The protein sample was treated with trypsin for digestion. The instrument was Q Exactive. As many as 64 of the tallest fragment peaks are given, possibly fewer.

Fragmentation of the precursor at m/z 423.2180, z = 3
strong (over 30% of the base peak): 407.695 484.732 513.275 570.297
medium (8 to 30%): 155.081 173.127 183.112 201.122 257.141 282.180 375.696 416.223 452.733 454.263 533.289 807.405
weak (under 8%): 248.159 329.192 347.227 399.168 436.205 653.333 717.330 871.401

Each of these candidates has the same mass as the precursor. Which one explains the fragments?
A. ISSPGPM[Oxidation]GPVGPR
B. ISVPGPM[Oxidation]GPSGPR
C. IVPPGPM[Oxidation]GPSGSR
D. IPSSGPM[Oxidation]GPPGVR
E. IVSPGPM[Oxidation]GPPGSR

Choice B, ISVPGPM[Oxidation]GPSGPR. The number of matched b and y ions is 2 for A, 12 for B, 0 for C, 0 for D and 10 for E.

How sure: probable
Not ruled out: ISVPGP[Oxidation]MGPSGPR [unlikely]
Fragment matches (top candidate): 155.081 int(PG), 173.127 a2, 183.112 b2-H2O, 201.122 b2, 257.141 y5++, 282.180 b3-H2O, 329.192 y3, 375.696 y8-CH4SO++, 399.168 int(PGPM[Oxidation]), 407.695 y8++, 416.223 y4, 436.205 y9++, 452.733 y10-CH4SO++, 454.263 b5, 484.732 y10++, 513.275 y5, 570.297 y6, 653.333 y7-CH4SO, 717.330 y7, 807.405 y9-CH4SO, 871.401 y9